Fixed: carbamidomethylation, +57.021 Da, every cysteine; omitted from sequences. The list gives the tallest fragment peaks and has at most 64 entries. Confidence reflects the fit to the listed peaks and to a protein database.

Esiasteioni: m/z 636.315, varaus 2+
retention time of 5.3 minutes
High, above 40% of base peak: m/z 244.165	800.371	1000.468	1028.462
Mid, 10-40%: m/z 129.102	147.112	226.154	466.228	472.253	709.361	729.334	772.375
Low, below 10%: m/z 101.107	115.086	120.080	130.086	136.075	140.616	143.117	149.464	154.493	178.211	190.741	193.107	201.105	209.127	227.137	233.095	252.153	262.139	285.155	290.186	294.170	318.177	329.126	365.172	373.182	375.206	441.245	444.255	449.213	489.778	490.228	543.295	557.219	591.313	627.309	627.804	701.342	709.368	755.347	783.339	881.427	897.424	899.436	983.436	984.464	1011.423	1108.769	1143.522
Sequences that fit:
* RSEVPCAPMPK: 0.99
Modifications: only the fixed ones
Molecular formula: C53H90N16O16S2
Matched intensity: 84%
Bond coverage: 8 of 10
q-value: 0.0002
Order taken from the database: R1-E3
Fragment assignments: 101.107: imm(K) | 129.102: y1-H2O | 130.086: y1-NH3 | 147.112: y1 | 226.154: y2-H2O | 227.137: y2-NH3 | 244.165: y2 | 285.155: b5++ | 329.126: int(PCA) | 365.172: b6++ | 373.182: b3 | 375.206: y3 | 444.255: a4 | 449.213: b8++ | 472.253: b4 | 543.295: y5 | 557.219: int(PCAPM) | 627.309: parent-H2O++ | 627.804: parent-NH3++ | 701.342: a6 | 729.334: b6 | 772.375: a7 | 783.339: b7-NH3 | 800.371: b7 | 897.424: b8 | 1000.468: a9 | 1028.462: b9

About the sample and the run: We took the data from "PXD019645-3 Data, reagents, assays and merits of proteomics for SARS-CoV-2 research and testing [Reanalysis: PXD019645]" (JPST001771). Proteins were digested with trypsin. Spectrometer: Orbitrap Fusion Lumos.